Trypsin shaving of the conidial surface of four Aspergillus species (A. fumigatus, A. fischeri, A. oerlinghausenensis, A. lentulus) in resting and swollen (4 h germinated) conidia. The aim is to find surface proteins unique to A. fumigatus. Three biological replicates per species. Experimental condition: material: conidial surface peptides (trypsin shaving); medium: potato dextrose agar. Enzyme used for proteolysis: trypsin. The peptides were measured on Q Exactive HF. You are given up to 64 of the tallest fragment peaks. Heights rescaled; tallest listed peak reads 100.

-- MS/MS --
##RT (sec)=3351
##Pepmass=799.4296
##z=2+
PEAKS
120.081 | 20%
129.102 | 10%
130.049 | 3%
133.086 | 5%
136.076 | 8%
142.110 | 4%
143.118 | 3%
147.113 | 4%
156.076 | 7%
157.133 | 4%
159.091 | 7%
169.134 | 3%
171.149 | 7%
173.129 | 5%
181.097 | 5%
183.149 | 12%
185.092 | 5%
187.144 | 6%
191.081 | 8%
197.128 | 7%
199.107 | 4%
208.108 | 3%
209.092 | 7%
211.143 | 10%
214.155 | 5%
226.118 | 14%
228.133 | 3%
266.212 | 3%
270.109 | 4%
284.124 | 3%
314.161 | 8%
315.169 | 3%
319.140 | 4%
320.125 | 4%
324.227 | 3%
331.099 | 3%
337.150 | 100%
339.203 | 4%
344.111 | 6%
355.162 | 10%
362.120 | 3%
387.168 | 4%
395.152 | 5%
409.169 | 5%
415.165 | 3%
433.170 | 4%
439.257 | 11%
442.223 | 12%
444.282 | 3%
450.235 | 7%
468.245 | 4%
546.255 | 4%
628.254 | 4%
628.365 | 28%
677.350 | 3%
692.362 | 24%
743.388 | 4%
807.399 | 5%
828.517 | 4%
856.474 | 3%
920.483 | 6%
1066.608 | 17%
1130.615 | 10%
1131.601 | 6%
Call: EPQLPLLDPSM[Oxidation]TIK
Conf.: 85%
Also possible: -
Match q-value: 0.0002; Source protein: Class I hydrophobin C (rodC, Q4WBR8); Neutral mass: 1596.845 Da; Termini: one end was not made by the enzyme
Assigned peaks: 129.102 [y1-18]; 147.113 [y1]; 199.107 [a2]; 209.092 [b2-18]; 324.227 [int(LPL)]; 337.150 [b3-18]; 339.203 [int(PQL)]; 355.162 [b3]; 439.257 [int(PLLD)]; 444.282 [y4-64]; 450.235 [b4-18]; 468.245 [b4]; 628.365 [y6-64]; 692.362 [y6]; 807.399 [y7]; 856.474 [y8-64]; 920.483 [y8]; 1130.615 [y10]